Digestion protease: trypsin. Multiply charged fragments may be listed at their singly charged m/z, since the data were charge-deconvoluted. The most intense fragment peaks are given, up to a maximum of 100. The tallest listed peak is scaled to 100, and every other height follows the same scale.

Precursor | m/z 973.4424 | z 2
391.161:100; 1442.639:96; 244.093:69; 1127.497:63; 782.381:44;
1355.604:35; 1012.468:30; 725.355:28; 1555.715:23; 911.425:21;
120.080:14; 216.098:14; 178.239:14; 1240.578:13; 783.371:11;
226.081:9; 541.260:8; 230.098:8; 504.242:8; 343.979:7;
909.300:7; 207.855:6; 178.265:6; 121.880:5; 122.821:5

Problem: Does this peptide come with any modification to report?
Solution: No, none to report.

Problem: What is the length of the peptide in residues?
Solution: The peptide has 17 residues.

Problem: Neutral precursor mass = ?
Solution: 1944.870 Da [(m/z − 1.00728) × 2].

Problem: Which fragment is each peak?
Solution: 725.355 -> y6 | 782.381 -> y7 | 911.425 -> y8 | 1012.468 -> y9 | 1127.497 -> y10 | 1240.578 -> y11 | 1355.604 -> y12 | 1442.639 -> y13 | 1555.715 -> y14 | 244.093 -> b2 | 391.161 -> b3 | 504.242 -> b4 | 226.081 -> b2-H2O | 216.098 -> a2 | 120.080 -> imm F

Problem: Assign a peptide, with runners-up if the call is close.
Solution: NEFLSDIDTEGPSHQEK
Conf.: near certain, 99%
Other contenders: none in contention

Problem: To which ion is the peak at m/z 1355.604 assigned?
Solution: The identity of the m/z 1355.604 peak is y12: the last 12 residues (DIDTEGPSHQEK), charge 1+.

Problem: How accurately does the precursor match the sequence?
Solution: Compared with the calculated m/z (973.4423), the error amounts to +0.1 ppm.

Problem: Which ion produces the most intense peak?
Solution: m/z 391.161 is assigned as b3, that is, the first 3 residues (NEF), charge 1+.